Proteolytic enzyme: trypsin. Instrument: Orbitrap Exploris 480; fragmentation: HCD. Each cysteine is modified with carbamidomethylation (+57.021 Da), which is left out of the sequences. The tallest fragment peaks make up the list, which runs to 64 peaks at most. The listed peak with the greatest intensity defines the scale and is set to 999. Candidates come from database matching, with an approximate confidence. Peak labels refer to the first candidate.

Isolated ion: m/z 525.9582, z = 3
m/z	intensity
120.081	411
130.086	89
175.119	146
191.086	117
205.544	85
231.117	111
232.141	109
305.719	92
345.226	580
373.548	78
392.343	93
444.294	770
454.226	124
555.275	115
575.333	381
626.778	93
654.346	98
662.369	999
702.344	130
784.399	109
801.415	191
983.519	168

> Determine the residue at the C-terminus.
Arginine, i.e. R.

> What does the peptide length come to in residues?
It has 14 residues.

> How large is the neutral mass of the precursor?
1574.853 Da, from (m/z − 1.00728) × 3.

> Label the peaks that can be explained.
y1 +R (175.119), y2 +G (232.141), y3 +I (345.226), y4 +V (444.294), y5 +M (575.333), y6 +S (662.369), b6 (654.346), b7 +F (801.415), b9-H2O (983.519), int MV (231.117), int PINET (555.275), int PINETF (702.344), imm F (120.081)

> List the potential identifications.
VPINETFISMVIGR (high)

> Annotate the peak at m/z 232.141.
m/z 232.141, ion y2, the last 2 residues (GR), charge 1+.

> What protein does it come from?
WASH complex subunit 5 (Washc5, Q8C2E7), residues 215 to 228.